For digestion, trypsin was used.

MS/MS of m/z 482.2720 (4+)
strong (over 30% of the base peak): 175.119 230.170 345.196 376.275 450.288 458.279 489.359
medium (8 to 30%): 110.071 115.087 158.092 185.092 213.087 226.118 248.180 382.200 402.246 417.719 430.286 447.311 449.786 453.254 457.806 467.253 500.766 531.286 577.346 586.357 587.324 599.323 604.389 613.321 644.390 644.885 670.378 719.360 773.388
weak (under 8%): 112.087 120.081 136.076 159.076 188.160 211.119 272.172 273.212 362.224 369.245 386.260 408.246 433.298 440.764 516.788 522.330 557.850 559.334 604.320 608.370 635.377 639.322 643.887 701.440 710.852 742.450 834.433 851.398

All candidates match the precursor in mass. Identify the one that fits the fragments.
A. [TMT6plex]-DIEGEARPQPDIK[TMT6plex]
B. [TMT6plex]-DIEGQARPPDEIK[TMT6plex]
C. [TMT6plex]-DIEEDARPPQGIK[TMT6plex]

The answer is A, [TMT6plex]-DIEGEARPQPDIK[TMT6plex].

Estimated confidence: 99%
Fragment annotation: {"112.087": "imm(R-NH3)", "230.170": "whole tag", "345.196": "b1+", "376.275": "y1+", "430.286": "a2+", "453.254": "ARPQ internal", "458.279": "b2+", "489.359": "y2+", "500.766": "b7++", "577.346": "y8++", "587.324": "b3+", "604.320": "b9-H2O++", "604.389": "y3+", "613.321": "b9++", "670.378": "y10++", "701.440": "y4+", "710.852": "b11-NH3++", "719.360": "b11++", "773.388": "b5+"}